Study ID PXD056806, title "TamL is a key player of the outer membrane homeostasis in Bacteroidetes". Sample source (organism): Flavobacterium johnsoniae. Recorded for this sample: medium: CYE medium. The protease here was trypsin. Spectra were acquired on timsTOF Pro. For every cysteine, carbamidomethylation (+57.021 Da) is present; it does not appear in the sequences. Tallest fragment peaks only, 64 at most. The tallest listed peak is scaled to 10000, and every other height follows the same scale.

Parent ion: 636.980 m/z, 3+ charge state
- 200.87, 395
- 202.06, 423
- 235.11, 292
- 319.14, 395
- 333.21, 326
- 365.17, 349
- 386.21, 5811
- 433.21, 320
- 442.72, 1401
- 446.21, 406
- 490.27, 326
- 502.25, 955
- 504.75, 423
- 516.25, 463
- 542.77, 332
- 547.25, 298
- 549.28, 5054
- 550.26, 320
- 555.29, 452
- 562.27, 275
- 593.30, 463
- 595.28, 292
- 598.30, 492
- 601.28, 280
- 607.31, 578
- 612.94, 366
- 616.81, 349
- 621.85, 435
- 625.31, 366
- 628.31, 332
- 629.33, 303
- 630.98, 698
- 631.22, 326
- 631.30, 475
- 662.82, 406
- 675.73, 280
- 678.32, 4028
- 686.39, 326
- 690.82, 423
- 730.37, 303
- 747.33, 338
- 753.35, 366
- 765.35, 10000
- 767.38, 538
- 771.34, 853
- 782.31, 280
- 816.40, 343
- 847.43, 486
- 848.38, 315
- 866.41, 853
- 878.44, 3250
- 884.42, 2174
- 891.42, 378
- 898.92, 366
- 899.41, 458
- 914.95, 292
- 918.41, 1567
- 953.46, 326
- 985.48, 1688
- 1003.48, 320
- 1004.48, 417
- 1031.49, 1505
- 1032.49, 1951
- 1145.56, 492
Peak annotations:
* 386.21 = y3
* 549.28 = y4
* 678.32 = y5
* 765.35 = y6
* 878.44 = y7
* 884.42 = b8
* 442.72 = b8²⁺
* 1031.49 = b9
* 516.25 = b9²⁺
* 747.33 = y6-H2O
* 866.41 = b8-H2O
* 607.31 = b11-H2O²⁺
* 753.35 = b13-H2O²⁺
* 630.98 = p-H2O³⁺
* 631.30 = p-NH3³⁺
* 433.21 = internal GFID
* 1032.49 = b9 isotope
Candidates, best first:
- LSHNGFIDFLSEYPNR - 0.90
Molecular formula: C87H125N23O26; Calculated monoisotopic mass: 1907.9166 Da; Matched intensity: 65%; From protein: WavE lipopolysaccharide synthesis (Fjoh_0346, A5FN41); Protein positions: 114-129; Protein's organism: Flavobacterium johnsoniae